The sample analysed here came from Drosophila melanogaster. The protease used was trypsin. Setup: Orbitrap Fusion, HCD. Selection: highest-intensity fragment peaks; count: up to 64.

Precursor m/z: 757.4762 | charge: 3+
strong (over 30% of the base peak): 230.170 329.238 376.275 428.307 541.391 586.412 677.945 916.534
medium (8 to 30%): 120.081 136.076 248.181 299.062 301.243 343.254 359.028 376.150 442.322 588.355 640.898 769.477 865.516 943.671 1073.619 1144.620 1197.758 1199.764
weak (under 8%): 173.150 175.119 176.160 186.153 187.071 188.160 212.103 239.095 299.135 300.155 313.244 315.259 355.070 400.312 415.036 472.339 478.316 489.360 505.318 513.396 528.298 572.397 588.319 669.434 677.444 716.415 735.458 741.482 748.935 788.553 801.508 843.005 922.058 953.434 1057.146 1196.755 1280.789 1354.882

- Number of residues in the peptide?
  14 residues.

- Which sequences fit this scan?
  [+229.1629]-VVLPYDPNSLK[+229.1629]PLK[+229.1629] (99%)

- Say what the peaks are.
  Imm-Y (136.076); PN internal (212.103); cleaved tag (230.170); PNS internal (299.135); a1 (301.243); b1 (329.238); PYD internal (376.150); y1 (376.275); a2 (400.312); b2 (428.307); y4^2+ (472.339); y2 (489.360); a3 (513.396); b3 (541.391); y6^2+ (572.397); y3 (586.412); y8-NH3^2+ (669.434); y8^2+ (677.945); y9^2+ (735.458); PNSLK[+229.1629] internal (769.477); b5 (801.508); b11^2+ (843.005); y11^2+ (865.516); b6 (916.534); y12^2+ (922.058); y4 (943.671); y8 (1354.882)

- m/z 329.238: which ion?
  Ion b1 is the peak at m/z 329.238: the first residue (V), charge 1+.

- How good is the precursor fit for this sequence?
  theoretical_mz=757.4746; error=+2.2 ppm.